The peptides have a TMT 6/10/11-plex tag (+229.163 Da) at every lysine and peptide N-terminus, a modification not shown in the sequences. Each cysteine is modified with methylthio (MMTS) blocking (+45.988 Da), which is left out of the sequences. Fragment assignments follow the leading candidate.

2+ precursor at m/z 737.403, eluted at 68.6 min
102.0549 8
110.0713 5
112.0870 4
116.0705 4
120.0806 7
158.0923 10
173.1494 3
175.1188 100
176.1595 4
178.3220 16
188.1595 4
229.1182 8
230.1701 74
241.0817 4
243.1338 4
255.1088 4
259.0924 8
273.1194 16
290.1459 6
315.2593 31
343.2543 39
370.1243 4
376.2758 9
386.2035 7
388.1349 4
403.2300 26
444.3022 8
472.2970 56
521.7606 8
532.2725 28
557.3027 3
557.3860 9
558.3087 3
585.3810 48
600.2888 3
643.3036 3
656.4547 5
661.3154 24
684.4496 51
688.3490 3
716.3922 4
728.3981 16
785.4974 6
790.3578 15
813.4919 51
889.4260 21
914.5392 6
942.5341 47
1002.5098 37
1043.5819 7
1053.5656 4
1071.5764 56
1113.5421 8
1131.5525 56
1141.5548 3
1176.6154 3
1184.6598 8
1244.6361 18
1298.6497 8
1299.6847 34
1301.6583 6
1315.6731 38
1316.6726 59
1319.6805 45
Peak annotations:
* 175.1188 = y1
* 290.1459 = y2
* 403.2300 = y3
* 532.2725 = y4
* 661.3154 = y5
* 790.3578 = y6
* 889.4260 = y7
* 1002.5098 = y8
* 1131.5525 = y9
* 343.2543 = b1
* 472.2970 = b2
* 585.3810 = b3
* 684.4496 = b4
* 813.4919 = b5
* 942.5341 = b6
* 1071.5764 = b7
* 1184.6598 = b8
* 1299.6847 = b9
* 158.0923 = y1-NH3
* 273.1194 = y2-NH3
* 386.2035 = y3-NH3
* 643.3036 = y5-H2O
* 1113.5421 = y9-H2O
* 1053.5656 = b7-H2O
* 315.2593 = a1
* 444.3022 = a2
* 557.3860 = a3
* 656.4547 = a4
* 785.4974 = a5
* 914.5392 = a6
* 1043.5819 = a7
* 728.3981 = parent-H2O++
* 229.1182 = internal-VE
* 241.0817 = internal-EE-H2O
* 243.1338 = internal-Q(+0.98)L
* 259.0924 = internal-EE
* 370.1243 = internal-EEE-H2O
* 388.1349 = internal-EEE
* 102.0549 = E immonium
* 112.0870 = R-NH3 immonium
* 230.1701 = whole tag
Ranking: {"IQ(+0.98)LVEEELDR": "very strong"}
PTMs: deamidation on Q2
Elemental formula: C61[13C]4H109N14[15N]O23
Explained intensity: 79%
Cleavages seen: 9 of 9
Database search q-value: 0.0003
Measured neutral mass: 1472.791 Da
Order not fixed by the main ion series: none

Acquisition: Species sampled: Mus musculus. Digestion: trypsin. The spectra were recorded on Orbitrap Fusion Lumos.